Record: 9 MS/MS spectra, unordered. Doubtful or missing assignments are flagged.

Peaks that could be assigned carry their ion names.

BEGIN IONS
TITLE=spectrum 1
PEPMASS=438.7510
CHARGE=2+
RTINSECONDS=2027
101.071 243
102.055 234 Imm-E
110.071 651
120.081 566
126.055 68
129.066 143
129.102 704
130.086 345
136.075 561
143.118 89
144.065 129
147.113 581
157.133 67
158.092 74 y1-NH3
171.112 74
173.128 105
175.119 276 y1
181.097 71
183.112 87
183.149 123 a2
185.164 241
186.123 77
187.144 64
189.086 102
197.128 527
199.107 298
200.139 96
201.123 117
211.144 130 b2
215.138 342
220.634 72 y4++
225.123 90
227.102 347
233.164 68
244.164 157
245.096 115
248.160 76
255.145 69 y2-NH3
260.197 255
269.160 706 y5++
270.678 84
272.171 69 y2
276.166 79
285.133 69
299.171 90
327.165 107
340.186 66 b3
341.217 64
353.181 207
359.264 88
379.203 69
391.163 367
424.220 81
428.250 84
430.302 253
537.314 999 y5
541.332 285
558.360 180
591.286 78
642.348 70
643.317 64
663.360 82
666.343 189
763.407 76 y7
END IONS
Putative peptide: LPEPPAPR, leaning

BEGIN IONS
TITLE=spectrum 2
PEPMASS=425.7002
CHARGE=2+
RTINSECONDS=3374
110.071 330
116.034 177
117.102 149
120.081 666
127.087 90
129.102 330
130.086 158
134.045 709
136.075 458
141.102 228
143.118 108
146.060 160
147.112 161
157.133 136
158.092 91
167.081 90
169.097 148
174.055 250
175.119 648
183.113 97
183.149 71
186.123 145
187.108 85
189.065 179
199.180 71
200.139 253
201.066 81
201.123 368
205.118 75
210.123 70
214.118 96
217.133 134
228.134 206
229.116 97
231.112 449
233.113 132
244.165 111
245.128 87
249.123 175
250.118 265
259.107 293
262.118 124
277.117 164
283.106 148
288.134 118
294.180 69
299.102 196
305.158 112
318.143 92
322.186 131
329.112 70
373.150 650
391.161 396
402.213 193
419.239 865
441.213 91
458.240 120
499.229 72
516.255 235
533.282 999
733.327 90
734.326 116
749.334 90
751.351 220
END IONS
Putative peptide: none found

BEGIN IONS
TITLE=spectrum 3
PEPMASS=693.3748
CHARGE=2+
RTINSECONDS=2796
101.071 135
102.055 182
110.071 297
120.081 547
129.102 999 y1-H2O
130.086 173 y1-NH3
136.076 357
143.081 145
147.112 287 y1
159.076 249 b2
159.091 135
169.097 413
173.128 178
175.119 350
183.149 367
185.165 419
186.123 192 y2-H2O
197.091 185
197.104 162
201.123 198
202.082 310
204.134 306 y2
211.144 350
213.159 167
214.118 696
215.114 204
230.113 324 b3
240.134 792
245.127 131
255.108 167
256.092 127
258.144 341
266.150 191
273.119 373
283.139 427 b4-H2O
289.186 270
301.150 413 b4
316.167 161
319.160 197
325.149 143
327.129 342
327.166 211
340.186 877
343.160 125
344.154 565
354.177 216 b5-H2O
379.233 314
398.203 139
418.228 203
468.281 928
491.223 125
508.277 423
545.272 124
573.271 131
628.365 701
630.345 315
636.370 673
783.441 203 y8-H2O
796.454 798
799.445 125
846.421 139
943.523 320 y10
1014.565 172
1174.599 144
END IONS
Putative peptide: ASAAAAAAVDAPKSGK, leaning

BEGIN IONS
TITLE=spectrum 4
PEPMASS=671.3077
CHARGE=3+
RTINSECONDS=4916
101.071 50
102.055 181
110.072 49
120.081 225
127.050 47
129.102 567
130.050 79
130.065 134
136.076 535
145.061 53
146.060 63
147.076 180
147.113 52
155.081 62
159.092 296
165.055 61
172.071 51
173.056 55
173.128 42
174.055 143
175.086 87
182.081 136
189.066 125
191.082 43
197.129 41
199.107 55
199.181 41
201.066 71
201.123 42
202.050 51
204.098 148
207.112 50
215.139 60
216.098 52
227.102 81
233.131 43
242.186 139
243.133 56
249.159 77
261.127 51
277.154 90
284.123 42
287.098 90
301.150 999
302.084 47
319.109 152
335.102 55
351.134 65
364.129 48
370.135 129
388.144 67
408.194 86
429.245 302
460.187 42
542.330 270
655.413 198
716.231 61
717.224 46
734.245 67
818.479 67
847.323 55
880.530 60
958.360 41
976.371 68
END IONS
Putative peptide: unassigned

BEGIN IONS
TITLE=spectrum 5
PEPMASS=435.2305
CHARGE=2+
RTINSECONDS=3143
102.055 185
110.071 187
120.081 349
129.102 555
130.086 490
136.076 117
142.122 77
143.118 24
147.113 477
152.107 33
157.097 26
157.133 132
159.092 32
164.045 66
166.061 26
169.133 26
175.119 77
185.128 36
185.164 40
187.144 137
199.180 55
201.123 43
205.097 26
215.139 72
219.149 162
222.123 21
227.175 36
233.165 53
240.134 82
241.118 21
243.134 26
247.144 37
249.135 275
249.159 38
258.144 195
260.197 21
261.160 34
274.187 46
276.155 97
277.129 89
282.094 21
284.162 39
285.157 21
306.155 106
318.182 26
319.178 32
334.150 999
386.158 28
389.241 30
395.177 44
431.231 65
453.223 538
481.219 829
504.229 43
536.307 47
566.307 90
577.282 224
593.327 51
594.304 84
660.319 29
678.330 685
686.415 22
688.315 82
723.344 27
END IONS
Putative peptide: no peptide assigned

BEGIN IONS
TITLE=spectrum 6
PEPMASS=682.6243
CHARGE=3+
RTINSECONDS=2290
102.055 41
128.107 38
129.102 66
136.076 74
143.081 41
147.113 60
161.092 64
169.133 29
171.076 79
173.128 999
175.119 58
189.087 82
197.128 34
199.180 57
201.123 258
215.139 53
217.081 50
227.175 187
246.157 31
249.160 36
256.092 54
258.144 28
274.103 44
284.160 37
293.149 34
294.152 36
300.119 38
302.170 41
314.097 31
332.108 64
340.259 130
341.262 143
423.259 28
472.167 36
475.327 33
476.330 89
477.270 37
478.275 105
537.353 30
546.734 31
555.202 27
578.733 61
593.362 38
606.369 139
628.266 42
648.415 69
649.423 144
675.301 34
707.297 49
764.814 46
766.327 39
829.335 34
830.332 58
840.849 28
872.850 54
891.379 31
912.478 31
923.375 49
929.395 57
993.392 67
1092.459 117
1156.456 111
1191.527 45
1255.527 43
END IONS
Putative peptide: no reliable match

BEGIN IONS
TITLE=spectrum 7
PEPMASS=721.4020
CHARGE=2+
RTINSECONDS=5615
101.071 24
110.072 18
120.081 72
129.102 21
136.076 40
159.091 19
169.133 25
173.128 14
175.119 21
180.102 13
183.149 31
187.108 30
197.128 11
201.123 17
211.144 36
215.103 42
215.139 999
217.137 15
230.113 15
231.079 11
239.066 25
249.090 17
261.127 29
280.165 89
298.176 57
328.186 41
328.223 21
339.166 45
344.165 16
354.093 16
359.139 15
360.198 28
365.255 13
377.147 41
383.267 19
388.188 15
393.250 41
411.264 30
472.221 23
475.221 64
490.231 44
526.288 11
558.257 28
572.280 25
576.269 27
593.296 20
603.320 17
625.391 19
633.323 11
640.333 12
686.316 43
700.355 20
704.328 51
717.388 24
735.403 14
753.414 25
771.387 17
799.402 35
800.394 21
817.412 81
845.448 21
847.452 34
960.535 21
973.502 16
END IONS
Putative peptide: not identified

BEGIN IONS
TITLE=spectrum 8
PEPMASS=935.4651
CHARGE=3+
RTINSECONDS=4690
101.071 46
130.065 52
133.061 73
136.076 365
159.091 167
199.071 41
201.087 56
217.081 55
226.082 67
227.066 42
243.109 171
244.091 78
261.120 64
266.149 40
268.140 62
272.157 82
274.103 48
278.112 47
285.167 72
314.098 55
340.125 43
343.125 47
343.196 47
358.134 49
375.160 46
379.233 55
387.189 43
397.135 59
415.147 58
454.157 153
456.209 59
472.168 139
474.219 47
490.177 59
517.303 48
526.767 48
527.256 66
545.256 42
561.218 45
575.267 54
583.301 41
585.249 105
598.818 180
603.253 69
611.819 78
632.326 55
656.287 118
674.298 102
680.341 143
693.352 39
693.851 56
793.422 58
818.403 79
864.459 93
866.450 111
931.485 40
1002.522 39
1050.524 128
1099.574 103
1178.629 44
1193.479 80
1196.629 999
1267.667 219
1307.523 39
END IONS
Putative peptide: not identified

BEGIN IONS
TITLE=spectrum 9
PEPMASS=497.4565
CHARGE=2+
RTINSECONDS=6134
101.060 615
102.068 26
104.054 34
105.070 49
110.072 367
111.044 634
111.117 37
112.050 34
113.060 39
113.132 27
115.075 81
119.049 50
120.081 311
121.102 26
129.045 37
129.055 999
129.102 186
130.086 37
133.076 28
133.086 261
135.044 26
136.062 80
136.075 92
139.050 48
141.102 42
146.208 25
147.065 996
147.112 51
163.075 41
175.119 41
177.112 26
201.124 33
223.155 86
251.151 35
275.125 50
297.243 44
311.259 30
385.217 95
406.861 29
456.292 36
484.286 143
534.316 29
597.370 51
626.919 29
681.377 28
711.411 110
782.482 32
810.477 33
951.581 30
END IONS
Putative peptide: no reliable match

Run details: Organism of origin: Drosophila melanogaster. Proteins were subjected to digestion with trypsin. Note that the data were acquired on Q Exactive with HCD fragmentation.